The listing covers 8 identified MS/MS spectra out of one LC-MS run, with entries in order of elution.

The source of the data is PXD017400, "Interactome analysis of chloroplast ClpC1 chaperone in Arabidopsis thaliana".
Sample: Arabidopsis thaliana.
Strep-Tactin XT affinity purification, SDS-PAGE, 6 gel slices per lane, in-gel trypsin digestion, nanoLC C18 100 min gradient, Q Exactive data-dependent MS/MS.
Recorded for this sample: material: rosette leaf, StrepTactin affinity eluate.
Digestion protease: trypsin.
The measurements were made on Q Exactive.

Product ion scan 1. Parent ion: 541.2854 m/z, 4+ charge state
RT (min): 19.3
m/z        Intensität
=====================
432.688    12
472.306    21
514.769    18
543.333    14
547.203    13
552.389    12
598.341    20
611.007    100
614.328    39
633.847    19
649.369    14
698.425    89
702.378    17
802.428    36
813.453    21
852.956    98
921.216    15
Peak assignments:
* 633.85 = y11++
* 698.43 = y6
* 702.38 = y12++
* 802.43 = y14++
* 813.45 = y7
* 852.96 = y15++
Putative IDs:
  ADATVTTVHSHTKDPEAIIR | fairly high, 90%

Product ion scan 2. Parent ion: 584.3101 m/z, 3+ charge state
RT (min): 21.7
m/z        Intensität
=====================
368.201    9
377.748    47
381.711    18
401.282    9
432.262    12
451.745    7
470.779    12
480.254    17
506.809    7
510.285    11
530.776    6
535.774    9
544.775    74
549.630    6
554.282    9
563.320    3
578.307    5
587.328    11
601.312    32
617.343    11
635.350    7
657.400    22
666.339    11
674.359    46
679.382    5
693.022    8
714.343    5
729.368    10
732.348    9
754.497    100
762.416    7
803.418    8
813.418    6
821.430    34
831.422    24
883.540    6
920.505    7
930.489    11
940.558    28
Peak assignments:
* 432.26 = y4
* 451.75 = y9-H2O++
* 510.29 = y10++
* 530.78 = b11-NH3++
* 578.31 = prec-H2O+++
* 617.34 = y6
* 674.36 = y7
* 714.34 = b8-H2O
* 732.35 = b8
* 803.42 = y8-H2O
* 813.42 = b9-H2O
* 821.43 = y8
* 831.42 = b9
* 920.51 = y9
* 930.49 = b10
Putative IDs:
  SASSKPSSVVFGNAAVSR | fairly high, 90%

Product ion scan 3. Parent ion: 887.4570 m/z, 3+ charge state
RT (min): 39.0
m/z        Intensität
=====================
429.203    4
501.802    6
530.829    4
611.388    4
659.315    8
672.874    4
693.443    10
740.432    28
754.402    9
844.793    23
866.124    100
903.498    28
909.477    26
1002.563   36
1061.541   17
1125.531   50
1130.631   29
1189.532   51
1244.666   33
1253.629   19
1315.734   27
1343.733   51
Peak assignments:
* 611.39 = b5
* 659.32 = y10++
* 740.43 = b6
* 866.12 = prec-CH4SO+++
* 903.50 = b7
* 1002.56 = b8
* 1125.53 = y9-CH4SO
* 1130.63 = b9
* 1189.53 = y9
* 1244.67 = b10
* 1253.63 = y10-CH4SO
* 1315.73 = a11
* 1343.73 = b11
Putative IDs:
  RDILLEYVQNVKPEFM[+15.9949]EM[+15.9949]FVK | fairly high, 90%

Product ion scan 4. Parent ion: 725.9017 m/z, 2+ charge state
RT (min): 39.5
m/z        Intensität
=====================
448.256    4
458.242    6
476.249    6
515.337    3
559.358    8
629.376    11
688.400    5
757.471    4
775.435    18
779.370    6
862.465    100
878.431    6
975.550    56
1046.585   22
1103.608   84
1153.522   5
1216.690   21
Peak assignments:
* 448.26 = a5
* 458.24 = b5-H2O
* 476.25 = b5
* 559.36 = y5
* 688.40 = y6
* 775.44 = y7
* 862.47 = y8
* 975.55 = y9
* 1046.59 = y10
* 1103.61 = y11
* 1216.69 = y12
Putative IDs:
  FSLGAISSETLLGR | high, 99%

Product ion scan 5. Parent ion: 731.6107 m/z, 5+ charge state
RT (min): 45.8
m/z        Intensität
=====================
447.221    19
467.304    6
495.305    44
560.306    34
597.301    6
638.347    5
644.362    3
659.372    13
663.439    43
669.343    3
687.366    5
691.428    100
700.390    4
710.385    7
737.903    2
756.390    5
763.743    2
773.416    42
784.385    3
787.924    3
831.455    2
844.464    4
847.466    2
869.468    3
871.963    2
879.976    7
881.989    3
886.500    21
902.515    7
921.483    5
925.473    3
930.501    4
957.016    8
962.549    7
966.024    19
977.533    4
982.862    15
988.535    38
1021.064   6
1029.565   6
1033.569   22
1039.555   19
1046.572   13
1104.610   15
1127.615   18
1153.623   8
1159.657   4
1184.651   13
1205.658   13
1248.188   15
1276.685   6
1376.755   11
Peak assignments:
* 447.22 = y4
* 495.31 = b5
* 560.31 = y5
* 597.30 = int PNSGIQ
* 644.36 = b13++
* 659.37 = y6
* 691.43 = b7
* 756.39 = y7-NH3
* 773.42 = y7
* 869.47 = y8-NH3
* 886.50 = y8
* 902.52 = b9
* 988.54 = y28+++
* 1033.57 = y9
* 1046.57 = b11
* 1104.61 = y10
* 1127.62 = y21++
* 1159.66 = b12
* 1205.66 = y11
* 1248.19 = y23++
* 1276.69 = y12
* 1376.76 = y26++
Putative IDs:
  AGRPIPVPNSGIQISQLGHVKDLATAFLNVLGNEK | fairly high, 90%

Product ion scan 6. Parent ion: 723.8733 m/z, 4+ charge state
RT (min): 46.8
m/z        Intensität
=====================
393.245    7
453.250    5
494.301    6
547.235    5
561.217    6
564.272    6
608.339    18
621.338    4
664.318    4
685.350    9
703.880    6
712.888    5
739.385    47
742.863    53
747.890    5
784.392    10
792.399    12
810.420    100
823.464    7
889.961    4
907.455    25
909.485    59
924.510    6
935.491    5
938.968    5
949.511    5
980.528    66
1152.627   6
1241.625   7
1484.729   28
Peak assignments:
* 393.25 = y3
* 453.25 = int PQNL
* 494.30 = y4
* 608.34 = y5
* 739.39 = y6
* 747.89 = b14-H2O++
* 792.40 = y7-H2O
* 810.42 = y7
* 907.46 = b17++
* 909.49 = y8
* 980.53 = y9
* 1152.63 = b10
* 1241.63 = b24-H2O++
Putative IDs:
  SLEPQNLKELTSTAGEDVAVAMNTFVK | fairly high, 90%

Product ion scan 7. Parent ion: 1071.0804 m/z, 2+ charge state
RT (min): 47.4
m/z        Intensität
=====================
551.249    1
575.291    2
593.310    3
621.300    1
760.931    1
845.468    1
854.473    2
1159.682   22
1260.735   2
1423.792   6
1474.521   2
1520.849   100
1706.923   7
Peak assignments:
* 593.31 = a5
* 621.30 = b5
* 760.93 = y13++
* 1159.68 = y10
* 1260.74 = y11
* 1423.79 = y12
* 1520.85 = y13
* 1706.92 = y14
Putative IDs:
  LGTYWPYTPSIQLLYGLR | fairly high, 90%

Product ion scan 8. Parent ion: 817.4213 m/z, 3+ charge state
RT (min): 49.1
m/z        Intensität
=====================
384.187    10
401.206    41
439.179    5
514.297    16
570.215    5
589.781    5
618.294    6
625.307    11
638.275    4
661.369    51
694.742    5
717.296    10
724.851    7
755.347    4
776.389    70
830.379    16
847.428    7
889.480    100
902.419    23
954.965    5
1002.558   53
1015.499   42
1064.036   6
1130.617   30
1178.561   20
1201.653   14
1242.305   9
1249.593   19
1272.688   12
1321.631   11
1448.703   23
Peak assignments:
* 384.19 = y3-NH3
* 514.30 = y4
* 589.78 = b10++
* 618.29 = int PEMFI
* 625.31 = b11++
* 661.37 = y5
* 717.30 = int PDPEMF
* 724.85 = b13++
* 755.35 = b7
* 776.39 = y6
* 889.48 = y7
* 902.42 = b8
* 1002.56 = y8
* 1015.50 = b9
* 1130.62 = y9
* 1178.56 = b10
* 1201.65 = y10
* 1249.59 = b11
* 1272.69 = y11
* 1448.70 = b13
Putative IDs:
  GKPDPEMFIYAAQLLDFIPER | high, 99%